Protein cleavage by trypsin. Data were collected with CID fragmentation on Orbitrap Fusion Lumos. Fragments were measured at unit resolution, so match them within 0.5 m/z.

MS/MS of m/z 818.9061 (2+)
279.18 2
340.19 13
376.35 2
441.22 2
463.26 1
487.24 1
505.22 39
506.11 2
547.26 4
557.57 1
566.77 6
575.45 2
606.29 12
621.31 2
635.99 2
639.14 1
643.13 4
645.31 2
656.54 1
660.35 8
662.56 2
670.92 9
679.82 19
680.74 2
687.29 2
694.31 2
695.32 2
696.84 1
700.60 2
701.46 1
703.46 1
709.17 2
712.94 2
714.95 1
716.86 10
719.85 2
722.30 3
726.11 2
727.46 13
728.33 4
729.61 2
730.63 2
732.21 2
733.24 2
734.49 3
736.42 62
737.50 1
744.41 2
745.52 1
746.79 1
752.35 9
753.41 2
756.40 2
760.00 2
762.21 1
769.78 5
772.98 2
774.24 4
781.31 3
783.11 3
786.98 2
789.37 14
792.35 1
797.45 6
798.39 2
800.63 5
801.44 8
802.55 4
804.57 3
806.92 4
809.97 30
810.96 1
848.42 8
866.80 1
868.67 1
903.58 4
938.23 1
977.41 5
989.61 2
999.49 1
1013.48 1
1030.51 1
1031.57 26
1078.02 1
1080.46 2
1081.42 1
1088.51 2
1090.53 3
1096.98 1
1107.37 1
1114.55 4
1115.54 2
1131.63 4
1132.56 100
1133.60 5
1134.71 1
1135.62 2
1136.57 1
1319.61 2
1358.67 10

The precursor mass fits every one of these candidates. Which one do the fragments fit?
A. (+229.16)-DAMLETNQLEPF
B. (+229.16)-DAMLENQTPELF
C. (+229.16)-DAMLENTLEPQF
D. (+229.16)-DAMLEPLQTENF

Answer B: (+229.16)-DAMLENQTPELF. Matches (b and y ions) = 8 for A, 14 for B, 8 for C and 7 for D.

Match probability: 0.99
Assignments: 279.18 -> y2, 505.22 -> y4, 506.11 -> y4 isotope, 547.26 -> b3, 606.29 -> y5, 660.35 -> b4, 734.49 -> y6, 789.37 -> b5, 809.97 -> prec-H2O++, 848.42 -> y7, 903.58 -> b6, 977.41 -> y8, 1031.57 -> b7, 1090.53 -> y9, 1114.55 -> b8-H2O, 1132.56 -> b8, 1133.60 -> b8 isotope, 1358.67 -> b10